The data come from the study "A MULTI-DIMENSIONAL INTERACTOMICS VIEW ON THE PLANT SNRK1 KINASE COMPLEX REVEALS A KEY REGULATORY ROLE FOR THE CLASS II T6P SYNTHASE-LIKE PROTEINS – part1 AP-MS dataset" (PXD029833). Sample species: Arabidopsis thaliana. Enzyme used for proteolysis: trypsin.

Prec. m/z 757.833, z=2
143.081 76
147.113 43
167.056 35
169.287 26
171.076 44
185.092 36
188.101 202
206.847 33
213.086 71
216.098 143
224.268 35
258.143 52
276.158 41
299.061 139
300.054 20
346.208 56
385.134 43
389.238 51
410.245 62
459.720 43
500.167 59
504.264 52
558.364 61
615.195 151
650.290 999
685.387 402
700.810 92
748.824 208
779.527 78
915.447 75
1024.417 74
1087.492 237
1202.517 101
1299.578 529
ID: NTPDGDDDPAQLEK
ID confidence: 99%
Molecular formula: C61H95N17O28
Calculated mass: 1513.6532 Da
Cleavages seen: 9 of 13
Observed mass: 1513.651 Da
Peak annotations:
143.081 76 n/a
147.113 43 y1
167.056 35 n/a
169.287 26 n/a
171.076 44 n/a
185.092 36 internal-PD-CO
188.101 202 a2
206.847 33 n/a
213.086 71 internal-PD
216.098 143 b2
224.268 35 n/a
258.143 52 y2-H2O
276.158 41 y2
299.061 139 n/a
300.054 20 n/a
346.208 56 n/a
385.134 43 internal-PDGD
389.238 51 y3
410.245 62 n/a
459.720 43 n/a
500.167 59 n/a
504.264 52 n/a
558.364 61 n/a
615.195 151 n/a
650.290 999 y12++
685.387 402 y6
700.810 92 y13++
748.824 208 prec-H2O++
779.527 78 n/a
915.447 75 y8
1024.417 74 n/a
1087.492 237 y10
1202.517 101 y11
1299.578 529 y12